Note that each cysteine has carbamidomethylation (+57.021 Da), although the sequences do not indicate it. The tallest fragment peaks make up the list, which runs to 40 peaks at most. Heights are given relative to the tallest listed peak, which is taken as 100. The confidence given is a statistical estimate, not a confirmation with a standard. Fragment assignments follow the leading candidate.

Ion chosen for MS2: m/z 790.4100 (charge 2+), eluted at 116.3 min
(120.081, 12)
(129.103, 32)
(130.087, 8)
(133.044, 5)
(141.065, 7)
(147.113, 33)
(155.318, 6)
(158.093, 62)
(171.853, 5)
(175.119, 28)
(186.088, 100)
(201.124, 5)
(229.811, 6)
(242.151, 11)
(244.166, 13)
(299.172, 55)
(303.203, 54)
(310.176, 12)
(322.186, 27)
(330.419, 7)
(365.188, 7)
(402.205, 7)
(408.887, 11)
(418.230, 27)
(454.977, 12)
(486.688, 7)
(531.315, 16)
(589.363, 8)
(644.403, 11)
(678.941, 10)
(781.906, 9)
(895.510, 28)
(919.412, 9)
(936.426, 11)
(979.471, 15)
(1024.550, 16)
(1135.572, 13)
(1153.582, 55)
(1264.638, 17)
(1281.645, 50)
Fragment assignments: 147.11 [y1 +K], 303.20 [y3 +GV], 418.23 [y4 +D], 531.32 [y5 +I], 644.40 [y6 +I], 895.51 [y8 +NH], 1024.55 [y9 +E], 1153.58 [y10 +Q(deam)], 1281.65 [y11 +Q], 186.09 [b2 +NA], 299.17 [b3 +L], 936.43 [b8], 129.10 [y1-H2O], 130.09 [y1-NH3], 1135.57 [y10-H2O], 158.09 [a2], 242.15 [int(LQ)]
Call: NALQQ(deam)ENHIIDGVK
Estimated probability: 0.98
Calculated mass: 1578.8002 Da; Precursor error: +3.3 ppm; Organism: Homo sapiens; Measured neutral mass: 1578.805 Da

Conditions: Derived from Homo sapiens. Recorded for this sample: strain: HEK293T; material: cells; method: Q Exactive, data-dependent MS/MS. Digestion of the proteins employed trypsin. Acquired with HCD fragmentation.